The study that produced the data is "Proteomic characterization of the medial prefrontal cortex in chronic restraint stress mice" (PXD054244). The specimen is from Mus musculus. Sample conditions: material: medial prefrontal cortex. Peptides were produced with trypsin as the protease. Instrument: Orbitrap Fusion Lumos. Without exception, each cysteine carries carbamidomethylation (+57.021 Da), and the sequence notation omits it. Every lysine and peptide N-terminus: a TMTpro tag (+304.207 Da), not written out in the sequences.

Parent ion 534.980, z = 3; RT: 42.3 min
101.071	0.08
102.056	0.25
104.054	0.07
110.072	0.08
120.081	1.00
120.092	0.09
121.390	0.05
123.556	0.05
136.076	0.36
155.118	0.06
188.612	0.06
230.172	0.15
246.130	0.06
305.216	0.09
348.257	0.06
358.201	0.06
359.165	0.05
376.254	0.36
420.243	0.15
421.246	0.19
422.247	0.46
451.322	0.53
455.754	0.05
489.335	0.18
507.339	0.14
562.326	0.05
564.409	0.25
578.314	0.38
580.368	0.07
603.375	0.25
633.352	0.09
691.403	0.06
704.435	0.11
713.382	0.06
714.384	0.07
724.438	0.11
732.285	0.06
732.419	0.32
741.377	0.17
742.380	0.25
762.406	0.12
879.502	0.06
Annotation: 102.06 [Imm-E], 120.08 [Imm-F], 305.22 [tag ion], 348.26 [a1], 376.25 [b1], 451.32 [y1], 489.34 [b2], 564.41 [y2], 603.38 [b3], 704.44 [a4], 724.44 [y3], 732.42 [b4], 879.50 [b5]
Call: AINEFCLK 99%
Mods: only the fixed ones; Chemical formula: C60[13C]14H121N13[15N]4O19S; Monoisotopic mass: 1601.9096 Da; Share of listed intensity explained: 50%; Bonds covered: 7 of 7; Taxon: Mus musculus; Observed mass: 1601.918 Da; Stretches of unproven order: none